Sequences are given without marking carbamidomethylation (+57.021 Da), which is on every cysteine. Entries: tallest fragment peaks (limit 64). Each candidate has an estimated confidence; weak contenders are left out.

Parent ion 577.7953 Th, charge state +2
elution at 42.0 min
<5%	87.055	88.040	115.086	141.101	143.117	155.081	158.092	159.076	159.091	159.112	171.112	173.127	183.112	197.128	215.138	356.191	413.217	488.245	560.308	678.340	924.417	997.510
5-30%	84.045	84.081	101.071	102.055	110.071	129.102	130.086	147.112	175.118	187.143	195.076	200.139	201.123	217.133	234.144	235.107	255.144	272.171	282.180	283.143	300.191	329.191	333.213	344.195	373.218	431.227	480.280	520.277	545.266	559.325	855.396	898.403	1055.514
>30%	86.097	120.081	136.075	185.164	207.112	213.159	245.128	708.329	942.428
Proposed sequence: VLSFYGDTPR, high, 99%
PTMs: none | Calculated mass: 1153.5768 Da | Mass error: -0.6 ppm | Intensity explained: 67% | Cleavages seen: 9 of 9 | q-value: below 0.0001 | Observed mass: 1153.576 Da | Residues the ladder does not order: none
Interpreted peaks:
  175.118 y1
  272.171 y2
  373.218 y3
  488.245 y4
  545.266 y5
  708.329 y6
  855.396 y7
  942.428 y8
  1055.514 y9
  213.159 b2
  300.191 b3
  158.092 y1-NH3
  255.144 y2-NH3
  356.191 y3-NH3
  924.417 y8-H2O
  282.180 b3-H2O
  185.164 a2
  173.127 int. LS-CO
  183.112 int. LS-H2O
  201.123 int. LS
  207.112 int. SF-CO
  235.107 int. SF
  86.097 imm L/I
  88.040 imm D
  120.081 imm F
  136.075 imm Y

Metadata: In terms of species, the sample is from Phaeodactylum tricornutum. Sample conditions: material: cells. Digestion enzyme: trypsin. Instrument = Q Exactive Plus.